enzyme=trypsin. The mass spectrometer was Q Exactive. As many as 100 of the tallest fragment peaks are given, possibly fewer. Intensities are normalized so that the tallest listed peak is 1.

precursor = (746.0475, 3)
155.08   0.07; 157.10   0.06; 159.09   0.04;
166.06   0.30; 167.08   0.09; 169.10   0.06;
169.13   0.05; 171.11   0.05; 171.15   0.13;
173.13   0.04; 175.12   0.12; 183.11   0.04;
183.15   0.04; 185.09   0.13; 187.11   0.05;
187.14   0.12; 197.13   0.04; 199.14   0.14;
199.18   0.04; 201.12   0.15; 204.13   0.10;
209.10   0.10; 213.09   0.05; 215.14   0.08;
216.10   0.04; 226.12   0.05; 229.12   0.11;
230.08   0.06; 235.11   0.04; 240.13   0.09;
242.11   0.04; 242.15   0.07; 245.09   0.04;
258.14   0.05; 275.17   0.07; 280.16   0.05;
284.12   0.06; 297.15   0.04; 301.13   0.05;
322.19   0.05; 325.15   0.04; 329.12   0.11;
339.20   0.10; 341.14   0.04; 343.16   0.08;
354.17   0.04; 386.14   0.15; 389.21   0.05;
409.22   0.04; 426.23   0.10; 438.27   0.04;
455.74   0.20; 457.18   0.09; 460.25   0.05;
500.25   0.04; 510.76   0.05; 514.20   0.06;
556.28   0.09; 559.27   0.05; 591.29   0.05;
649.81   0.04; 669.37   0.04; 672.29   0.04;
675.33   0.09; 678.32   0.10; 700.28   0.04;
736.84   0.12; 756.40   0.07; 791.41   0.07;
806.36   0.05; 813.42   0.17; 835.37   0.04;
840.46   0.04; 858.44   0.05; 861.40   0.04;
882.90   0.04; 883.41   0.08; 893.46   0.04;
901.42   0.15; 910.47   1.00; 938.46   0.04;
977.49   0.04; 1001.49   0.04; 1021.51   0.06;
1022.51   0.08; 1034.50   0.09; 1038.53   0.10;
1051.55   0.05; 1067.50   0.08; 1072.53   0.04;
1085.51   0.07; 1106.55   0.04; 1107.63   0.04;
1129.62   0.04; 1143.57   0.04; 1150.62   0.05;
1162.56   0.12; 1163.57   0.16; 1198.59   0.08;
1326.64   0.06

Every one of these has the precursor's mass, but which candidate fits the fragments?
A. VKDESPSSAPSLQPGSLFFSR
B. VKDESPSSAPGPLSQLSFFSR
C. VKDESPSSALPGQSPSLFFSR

A fits best. Compare the matched b and y ions: 14 for A, 6 for B and 7 for C.

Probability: 99%
Assignments: {"y1": 175.12, "y3": 409.22, "y4": 556.28, "y5": 669.37, "y6": 756.40, "y7": 813.42, "y8": 910.47, "y8^2": 455.74, "y9": 1038.53, "b5": 559.27, "b9": 901.42, "b11": 1085.51, "b12": 1198.59, "b13": 1326.64, "y9-NH3": 1021.51, "y9-H2O^2": 510.76, "y18-H2O^2": 938.46, "b9-H2O": 883.41, "b11-H2O": 1067.50, "b12-NH3^2": 591.29, "b20-H2O^2": 1022.51, "GSL-H2O internal": 240.13, "PGS internal": 242.11, "GSL internal": 258.14, "LQP internal": 339.20, "PSSA internal": 343.16, "PSLQ internal": 426.23}